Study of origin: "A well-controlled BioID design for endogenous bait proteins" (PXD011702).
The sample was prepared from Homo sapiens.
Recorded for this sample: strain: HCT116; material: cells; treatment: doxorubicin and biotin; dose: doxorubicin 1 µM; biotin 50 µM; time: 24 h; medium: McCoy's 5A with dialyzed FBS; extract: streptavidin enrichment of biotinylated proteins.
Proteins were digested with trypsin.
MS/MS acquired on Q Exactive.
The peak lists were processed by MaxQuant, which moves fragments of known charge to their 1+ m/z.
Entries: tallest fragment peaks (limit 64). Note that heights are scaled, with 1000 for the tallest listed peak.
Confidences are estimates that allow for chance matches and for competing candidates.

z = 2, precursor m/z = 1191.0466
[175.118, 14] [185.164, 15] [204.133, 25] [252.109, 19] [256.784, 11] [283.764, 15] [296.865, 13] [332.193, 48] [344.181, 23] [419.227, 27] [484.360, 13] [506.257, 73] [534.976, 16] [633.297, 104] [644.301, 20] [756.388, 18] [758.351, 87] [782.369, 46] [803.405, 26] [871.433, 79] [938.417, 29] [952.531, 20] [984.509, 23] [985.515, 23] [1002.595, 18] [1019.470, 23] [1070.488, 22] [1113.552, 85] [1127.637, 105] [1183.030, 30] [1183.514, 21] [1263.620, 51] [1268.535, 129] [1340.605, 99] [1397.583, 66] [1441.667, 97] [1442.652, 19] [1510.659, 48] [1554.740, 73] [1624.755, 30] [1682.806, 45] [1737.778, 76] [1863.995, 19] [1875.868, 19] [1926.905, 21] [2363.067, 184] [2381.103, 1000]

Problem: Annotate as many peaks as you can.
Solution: [(204.13, "y2"), (332.19, "y4"), (419.23, "y5"), (506.26, "y6"), (782.37, "y8"), (1268.54, "y13"), (1397.58, "y14"), (1510.66, "y15"), (1737.78, "y17"), (1019.47, "y19²⁺"), (344.18, "b3"), (644.30, "b5"), (758.35, "b6"), (871.43, "b7"), (984.51, "b8"), (1113.55, "b9"), (1875.87, "b16"), (938.42, "b16²⁺"), (985.52, "b8+i")]

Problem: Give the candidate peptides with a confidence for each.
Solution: IETYHNLLEGGQEDFESSGAGK 99%

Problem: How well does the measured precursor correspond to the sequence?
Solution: Since the calculated m/z is 1191.0482, the error works out to -1.4 ppm.

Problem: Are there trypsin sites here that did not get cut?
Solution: None.

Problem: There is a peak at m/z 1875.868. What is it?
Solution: The peak at m/z 1875.868 is assigned to b16, which represents the first 16 residues (IETYHNLLEGGQEDFE), charge 1+.